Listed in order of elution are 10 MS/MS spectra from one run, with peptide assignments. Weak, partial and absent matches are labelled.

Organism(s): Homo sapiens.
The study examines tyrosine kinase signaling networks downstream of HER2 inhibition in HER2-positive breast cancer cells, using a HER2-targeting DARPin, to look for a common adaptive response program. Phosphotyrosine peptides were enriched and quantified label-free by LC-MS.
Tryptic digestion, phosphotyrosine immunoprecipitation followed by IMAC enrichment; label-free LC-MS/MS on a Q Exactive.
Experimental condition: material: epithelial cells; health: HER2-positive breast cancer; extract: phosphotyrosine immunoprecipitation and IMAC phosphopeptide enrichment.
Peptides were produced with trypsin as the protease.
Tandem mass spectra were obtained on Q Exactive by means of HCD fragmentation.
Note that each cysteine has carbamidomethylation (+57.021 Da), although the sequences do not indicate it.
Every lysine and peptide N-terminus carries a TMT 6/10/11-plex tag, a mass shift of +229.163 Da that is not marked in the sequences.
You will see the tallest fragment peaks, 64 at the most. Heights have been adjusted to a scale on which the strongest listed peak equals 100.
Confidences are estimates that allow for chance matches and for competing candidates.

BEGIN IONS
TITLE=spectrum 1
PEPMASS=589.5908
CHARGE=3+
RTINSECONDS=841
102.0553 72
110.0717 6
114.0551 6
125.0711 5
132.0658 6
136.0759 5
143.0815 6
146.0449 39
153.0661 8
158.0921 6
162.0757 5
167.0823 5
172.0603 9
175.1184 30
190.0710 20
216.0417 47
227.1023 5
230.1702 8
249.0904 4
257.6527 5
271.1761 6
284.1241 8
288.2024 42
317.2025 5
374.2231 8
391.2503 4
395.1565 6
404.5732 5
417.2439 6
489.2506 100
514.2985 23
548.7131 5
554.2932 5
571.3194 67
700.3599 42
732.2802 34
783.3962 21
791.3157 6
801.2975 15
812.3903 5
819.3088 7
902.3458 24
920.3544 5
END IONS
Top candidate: SGDY(ph)STM(ox)EGPELR
Reliability: 99%
Source protein: Rho GTPase-activating protein 39 (ARHGAP39, Q9C0H5)
What each peak is: 102.0553 is imm E | 136.0759 is imm Y | 158.0921 is y1-NH3 | 175.1184 is y1 | 216.0417 is imm Y(ph) | 227.1023 is int PE | 230.1702 is intact tag | 249.0904 is int TM(ox) | 257.6527 is y4²⁺ | 271.1761 is y2-NH3 | 284.1241 is int EGP | 288.2024 is y2 | 317.2025 is b1 | 374.2231 is b2 | 417.2439 is y3 | 489.2506 is b3 | 514.2985 is y4 | 554.2932 is y5-NH3 | 571.3194 is y5 | 700.3599 is y6 | 732.2802 is b4 | 783.3962 is y7-CH4SO | 791.3157 is a5 | 801.2975 is b5-H2O | 819.3088 is b5 | 902.3458 is b6-H2O | 920.3544 is b6

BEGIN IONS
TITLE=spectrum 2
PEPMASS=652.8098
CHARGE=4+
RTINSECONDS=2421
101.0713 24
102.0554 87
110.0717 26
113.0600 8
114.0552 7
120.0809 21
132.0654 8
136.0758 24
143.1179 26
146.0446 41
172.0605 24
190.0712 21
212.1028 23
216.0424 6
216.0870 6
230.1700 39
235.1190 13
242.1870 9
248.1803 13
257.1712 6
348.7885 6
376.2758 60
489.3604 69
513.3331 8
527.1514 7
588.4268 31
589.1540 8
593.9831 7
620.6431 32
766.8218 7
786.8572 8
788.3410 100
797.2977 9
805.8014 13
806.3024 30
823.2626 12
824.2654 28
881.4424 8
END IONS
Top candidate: TY(ph)VDPHTY(ph)EDPNQAVLK
Reliability: 80%
Runners-up: TY(ph)VDPHT(ph)YEDPNQAVLK [10%]
These differ only in where the modification sits.
Source protein: Ephrin type-A receptor 2 (EPHA2, P29317)
What each peak is (first sequence): 101.0713 is imm Q | 102.0554 is imm E | 110.0717 is imm H | 136.0758 is imm Y | 216.0424 is imm Y(ph) | 230.1700 is intact tag | 376.2758 is y1 | 489.3604 is y2 | 588.4268 is y3 | 589.1540 is int TY(ph)ED | 788.3410 is b4 | 805.8014 is b10²⁺ | 823.2626 is int PHTY(ph)ED

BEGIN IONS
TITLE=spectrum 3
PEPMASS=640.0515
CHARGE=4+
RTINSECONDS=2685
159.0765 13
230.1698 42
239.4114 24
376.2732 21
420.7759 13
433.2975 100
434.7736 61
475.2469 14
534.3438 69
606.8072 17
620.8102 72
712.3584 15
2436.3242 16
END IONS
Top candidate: SKGHY(ph)EVTGS(ph)DDETGK
Reliability: 50%
Runners-up: SKGHY(ph)EVT(ph)GSDDETGK [35%]; another sequence or form [15%]
These differ only in where the modification sits.
Source protein: Neuroblast differentiation-associated protein AHNAK (AHNAK, Q09666)
What each peak is (first sequence): 159.0765 is int TG | 230.1698 is intact tag | 376.2732 is y1 | 433.2975 is y2 | 434.7736 is b4²⁺ | 534.3438 is y3 | 620.8102 is b6²⁺ | 712.3584 is b8-NH3²⁺

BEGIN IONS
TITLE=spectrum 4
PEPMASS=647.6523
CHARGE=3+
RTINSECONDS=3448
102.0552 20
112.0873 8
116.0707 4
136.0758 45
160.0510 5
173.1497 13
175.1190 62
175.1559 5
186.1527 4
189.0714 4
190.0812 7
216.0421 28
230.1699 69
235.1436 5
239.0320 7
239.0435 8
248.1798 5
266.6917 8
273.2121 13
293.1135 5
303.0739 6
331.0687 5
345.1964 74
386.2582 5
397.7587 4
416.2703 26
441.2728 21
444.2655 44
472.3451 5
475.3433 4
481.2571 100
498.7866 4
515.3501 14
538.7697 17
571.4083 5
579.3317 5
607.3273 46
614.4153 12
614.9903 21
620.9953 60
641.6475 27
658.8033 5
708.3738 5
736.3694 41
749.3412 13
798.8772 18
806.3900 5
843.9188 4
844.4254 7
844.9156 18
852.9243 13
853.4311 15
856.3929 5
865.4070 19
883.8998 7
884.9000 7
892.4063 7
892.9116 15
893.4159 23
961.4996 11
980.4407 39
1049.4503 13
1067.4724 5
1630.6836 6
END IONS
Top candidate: DVYEEDSY(ph)VKR
Reliability: 98%
Source protein: Proto-oncogene tyrosine-protein kinase receptor Ret (RET, P07949)
What each peak is: 102.0552 is imm E | 112.0873 is imm R-NH3 | 136.0758 is imm Y | 175.1190 is y1 | 216.0421 is imm Y(ph) | 230.1699 is intact tag | 266.6917 is y2²⁺ | 293.1135 is int YE | 303.0739 is int SY(ph)-CO | 331.0687 is int SY(ph) | 345.1964 is b1 | 416.2703 is a2 | 444.2655 is b2 | 481.2571 is y5²⁺ | 515.3501 is y2-NH3 | 538.7697 is y6²⁺ | 579.3317 is a3 | 607.3273 is b3 | 614.4153 is y3-NH3 | 614.9903 is p-H3PO4³⁺ | 641.6475 is p-H2O³⁺ | 658.8033 is y8-H2O²⁺ | 708.3738 is a4 | 736.3694 is b4 | 749.3412 is y9²⁺ | 798.8772 is y10²⁺ | 865.4070 is b5 | 961.4996 is y5 | 980.4407 is b6 | 1067.4724 is b7

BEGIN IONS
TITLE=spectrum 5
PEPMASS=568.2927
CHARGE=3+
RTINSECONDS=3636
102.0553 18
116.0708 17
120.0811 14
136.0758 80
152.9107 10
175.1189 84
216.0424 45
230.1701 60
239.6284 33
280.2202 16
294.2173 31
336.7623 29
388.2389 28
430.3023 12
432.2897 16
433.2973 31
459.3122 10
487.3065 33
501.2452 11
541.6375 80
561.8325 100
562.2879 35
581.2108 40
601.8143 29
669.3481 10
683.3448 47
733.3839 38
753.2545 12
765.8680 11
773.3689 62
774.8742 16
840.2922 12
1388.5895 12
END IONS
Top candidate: KIYSGDY(ph)YR
Reliability: 75%
Runners-up: KIYSGDYY(ph)R [20%]
These differ only in where the modification sits.
What each peak is (first sequence): 136.0758 is imm Y | 175.1189 is y1 | 216.0424 is imm Y(ph) | 230.1701 is intact tag | 294.2173 is b1²⁺ | 432.2897 is b3²⁺ | 561.8325 is b6²⁺ | 562.2879 is p-H2O³⁺ | 581.2108 is y3 | 683.3448 is b7²⁺ | 753.2545 is y5 | 840.2922 is y6

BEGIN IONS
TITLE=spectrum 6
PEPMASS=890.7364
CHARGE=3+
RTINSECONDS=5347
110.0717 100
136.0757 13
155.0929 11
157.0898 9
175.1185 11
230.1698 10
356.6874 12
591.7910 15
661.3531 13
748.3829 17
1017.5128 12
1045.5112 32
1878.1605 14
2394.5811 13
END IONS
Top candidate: GLCTSPAEHQY(ph)FMTEYVATR
Reliability: 40%
Runners-up: GLCTSPAEHQYFMTEY(ph)VATR [35%]; GLCTSPAEHQYFMT(ph)EYVATR [5%]; GLCTSPAEHQYFMTEYVAT(ph)R [5%]
These differ only in where the modification sits.
Source protein: Mitogen-activated protein kinase 7 (MAPK7, Q13164)
What each peak is (first sequence): 110.0717 is imm H | 136.0757 is imm Y | 175.1185 is y1 | 230.1698 is intact tag | 591.7910 is b9²⁺ | 661.3531 is b4 | 748.3829 is b5 | 1045.5112 is b8

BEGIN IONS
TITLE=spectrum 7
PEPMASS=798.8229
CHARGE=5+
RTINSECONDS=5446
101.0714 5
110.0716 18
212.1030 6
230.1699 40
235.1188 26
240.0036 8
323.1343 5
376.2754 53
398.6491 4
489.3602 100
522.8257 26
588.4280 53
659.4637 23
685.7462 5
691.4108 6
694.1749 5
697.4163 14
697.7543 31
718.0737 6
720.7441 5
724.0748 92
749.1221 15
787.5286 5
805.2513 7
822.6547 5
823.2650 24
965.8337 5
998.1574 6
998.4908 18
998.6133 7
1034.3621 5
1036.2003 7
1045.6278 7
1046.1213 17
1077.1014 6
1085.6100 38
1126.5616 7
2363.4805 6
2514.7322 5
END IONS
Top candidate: SEQLKPLKTY(ph)VDPHTY(ph)EDPNQAVLK
Reliability: 70%
Runners-up: SEQLKPLKTY(ph)VDPHT(ph)YEDPNQAVLK [10%]; another sequence or form [20%]
These differ only in where the modification sits.
What each peak is (first sequence): 101.0714 is imm Q | 110.0716 is imm H | 212.1030 is int PN | 230.1699 is intact tag | 235.1188 is int PH | 376.2754 is y1 | 489.3602 is y2 | 522.8257 is b5²⁺ | 588.4280 is y3 | 659.4637 is y4 | 724.0748 is b12³⁺ | 787.5286 is y5 | 823.2650 is int PHTY(ph)ED | 998.1574 is b18³⁺ | 998.4908 is b18³⁺ M+1 | 998.6133 is y7 | 1077.1014 is b12-NH3²⁺ | 1085.6100 is b12²⁺

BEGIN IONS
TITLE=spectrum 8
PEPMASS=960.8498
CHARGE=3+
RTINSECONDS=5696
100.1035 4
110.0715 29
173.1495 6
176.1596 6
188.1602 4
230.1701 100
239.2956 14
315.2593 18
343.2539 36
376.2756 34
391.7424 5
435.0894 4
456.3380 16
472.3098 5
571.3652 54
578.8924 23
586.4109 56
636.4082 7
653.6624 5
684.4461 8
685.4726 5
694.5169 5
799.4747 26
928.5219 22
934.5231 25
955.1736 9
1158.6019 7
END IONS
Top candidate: LLDIDETEY(ph)HADGGKVPIK
Reliability: 95%
Source protein: Receptor tyrosine-protein kinase erbB-2 (ERBB2, P04626)
What each peak is: 110.0715 is imm H | 230.1701 is intact tag | 315.2593 is a1 | 343.2539 is b1 | 376.2756 is y1 | 456.3380 is b2 | 472.3098 is int GGK | 571.3652 is b3 | 578.8924 is y7²⁺ | 586.4109 is y3 | 636.4082 is y8²⁺ | 684.4461 is b4 | 685.4726 is y4 | 799.4747 is b5 | 928.5219 is b6 | 955.1736 is p-NH3³⁺ | 1158.6019 is b8

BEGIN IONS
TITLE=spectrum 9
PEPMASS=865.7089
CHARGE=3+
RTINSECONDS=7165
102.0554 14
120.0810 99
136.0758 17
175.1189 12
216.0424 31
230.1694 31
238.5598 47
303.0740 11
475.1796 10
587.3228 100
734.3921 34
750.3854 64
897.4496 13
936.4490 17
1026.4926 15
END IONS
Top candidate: LEDYFETDSSY(ph)SDANNFIR
Reliability: 50%
Runners-up: LEDYFETDS(ph)SYSDANNFIR [15%]; LEDYFETDSS(ph)YSDANNFIR [10%]; LEDYFET(ph)DSSYSDANNFIR [10%]
These differ only in where the modification sits.
Source protein: Tyrosine-protein kinase FRK (FRK, P42685)
What each peak is (first sequence): 102.0554 is imm E | 120.0810 is imm F | 136.0758 is imm Y | 175.1189 is y1 | 216.0424 is imm Y(ph) | 230.1694 is intact tag | 587.3228 is b3 | 734.3921 is y6 | 750.3854 is b4 | 897.4496 is b5 | 936.4490 is y8 | 1026.4926 is b6

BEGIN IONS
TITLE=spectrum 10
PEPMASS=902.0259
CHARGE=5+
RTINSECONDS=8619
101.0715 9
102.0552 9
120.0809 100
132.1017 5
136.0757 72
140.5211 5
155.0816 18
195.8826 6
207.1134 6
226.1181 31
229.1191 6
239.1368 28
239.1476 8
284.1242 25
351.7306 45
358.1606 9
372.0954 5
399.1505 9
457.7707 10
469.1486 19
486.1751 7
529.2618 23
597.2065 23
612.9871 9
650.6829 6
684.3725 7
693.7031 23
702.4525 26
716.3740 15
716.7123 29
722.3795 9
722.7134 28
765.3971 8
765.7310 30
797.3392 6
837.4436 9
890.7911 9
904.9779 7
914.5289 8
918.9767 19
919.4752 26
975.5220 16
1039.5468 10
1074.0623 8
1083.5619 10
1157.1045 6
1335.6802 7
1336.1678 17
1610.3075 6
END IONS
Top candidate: KDPDERPTFEYIQSFLEDYFTATEPQY(ph)QPGENL
Reliability: 40%
Runners-up: KDPDERPTFEYIQSFLEDY(ph)FTATEPQYQPGENL [35%]; KDPDERPTFEYIQS(ph)FLEDYFTATEPQYQPGENL [5%]; another sequence or form [20%]
These differ only in where the modification sits.
Source protein: Tyrosine-protein kinase Yes (YES1, P07947)
What each peak is (first sequence): 101.0715 is imm Q | 102.0552 is imm E | 120.0809 is imm F | 132.1017 is y1 | 136.0757 is imm Y | 155.0816 is int PG | 226.1181 is int PQ | 229.1191 is y2-NH3 | 284.1242 is int PGE | 351.7306 is b2²⁺ | 358.1606 is y3-NH3 | 372.0954 is int QY(ph) | 457.7707 is b4²⁺ | 469.1486 is int PQY(ph) | 529.2618 is y5 | 597.2065 is int PQY(ph)Q | 612.9871 is b11³⁺ | 650.6829 is b12³⁺ | 702.4525 is b2 | 722.3795 is b14³⁺ | 837.4436 is b10²⁺ | 914.5289 is b4 | 918.9767 is b11²⁺ | 919.4752 is b11²⁺ M+1 | 975.5220 is b12²⁺ | 1039.5468 is b13²⁺ | 1074.0623 is b14-H2O²⁺